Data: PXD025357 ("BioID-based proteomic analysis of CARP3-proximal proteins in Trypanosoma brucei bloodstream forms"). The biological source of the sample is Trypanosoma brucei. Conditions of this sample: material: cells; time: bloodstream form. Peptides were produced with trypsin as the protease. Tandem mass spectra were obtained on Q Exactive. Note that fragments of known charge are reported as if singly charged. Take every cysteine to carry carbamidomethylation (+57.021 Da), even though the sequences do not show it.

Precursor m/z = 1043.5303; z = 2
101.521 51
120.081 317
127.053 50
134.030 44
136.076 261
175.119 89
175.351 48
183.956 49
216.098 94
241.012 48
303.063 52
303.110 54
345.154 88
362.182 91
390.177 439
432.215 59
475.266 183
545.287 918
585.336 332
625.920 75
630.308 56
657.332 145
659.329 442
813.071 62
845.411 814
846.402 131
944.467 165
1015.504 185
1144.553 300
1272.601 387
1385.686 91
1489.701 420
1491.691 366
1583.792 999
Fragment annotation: 120.08 (imm F), 175.12 (y1), 545.29 (y4), 659.33 (y5), 845.41 (y6), 944.47 (y7), 1015.50 (y8), 1144.55 (y9), 1272.60 (y10), 1385.69 (y11), 1583.79 (y13)
Call: LAGGGFPTLQEAVWNPCIR
Confidence in the match: near certain
Modified residues: only the fixed ones
Calculated monoisotopic mass: 2085.0466 Da
Mass error: -0.3 ppm
Share of listed intensity explained: 60%
Bonds covered: 10 of 18
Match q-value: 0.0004
Species: Trypanosoma brucei
Order not fixed by the main ion series: L1-F6, P7-T8, P16-I18